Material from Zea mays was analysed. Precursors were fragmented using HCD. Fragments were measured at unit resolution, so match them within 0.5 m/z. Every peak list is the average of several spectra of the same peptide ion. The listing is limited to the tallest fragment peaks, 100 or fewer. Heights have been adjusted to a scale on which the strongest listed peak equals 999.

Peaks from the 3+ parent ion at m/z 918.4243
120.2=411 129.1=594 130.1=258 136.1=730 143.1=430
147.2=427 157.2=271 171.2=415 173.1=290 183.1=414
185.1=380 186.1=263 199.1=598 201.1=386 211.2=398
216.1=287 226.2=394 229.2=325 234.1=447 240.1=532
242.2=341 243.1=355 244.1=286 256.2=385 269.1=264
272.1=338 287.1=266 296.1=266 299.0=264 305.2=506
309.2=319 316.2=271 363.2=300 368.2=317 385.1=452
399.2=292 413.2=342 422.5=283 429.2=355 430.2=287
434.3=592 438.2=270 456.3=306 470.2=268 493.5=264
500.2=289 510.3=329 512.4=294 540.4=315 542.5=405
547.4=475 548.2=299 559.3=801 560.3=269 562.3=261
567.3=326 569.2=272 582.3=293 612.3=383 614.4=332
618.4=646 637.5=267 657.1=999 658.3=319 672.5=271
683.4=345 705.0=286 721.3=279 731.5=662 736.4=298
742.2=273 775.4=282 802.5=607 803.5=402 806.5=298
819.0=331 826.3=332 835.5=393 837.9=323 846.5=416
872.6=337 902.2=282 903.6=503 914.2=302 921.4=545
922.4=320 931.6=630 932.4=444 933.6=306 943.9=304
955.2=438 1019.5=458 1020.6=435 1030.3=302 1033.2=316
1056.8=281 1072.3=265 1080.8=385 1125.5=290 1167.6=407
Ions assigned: 147.2 y1; 234.1 y2; 305.2 y3; 434.3 y4; 547.4 y5; 618.4 y6; 731.5 y7; 802.5 y8; 931.6 y9; 943.9 y18++; 216.1 y2-H2O; 287.1 y3-H2O; 806.5 b15-H3PO4++; 229.2 a2; 1019.5 b19-H3PO4++ or b9-NH3; 120.2 imm(F); 803.5 y8 M+1; 932.4 y9 M+1
Possible identities:
* QQS(+79.97)IHPPPAFGS(+79.97)STNLEALALEASK	0.40
* QQS(+79.97)IHPPPAFGSS(+79.97)TNLEALALEASK	0.35
* QQS(+79.97)IHPPPAFGSST(+79.97)NLEALALEASK	0.20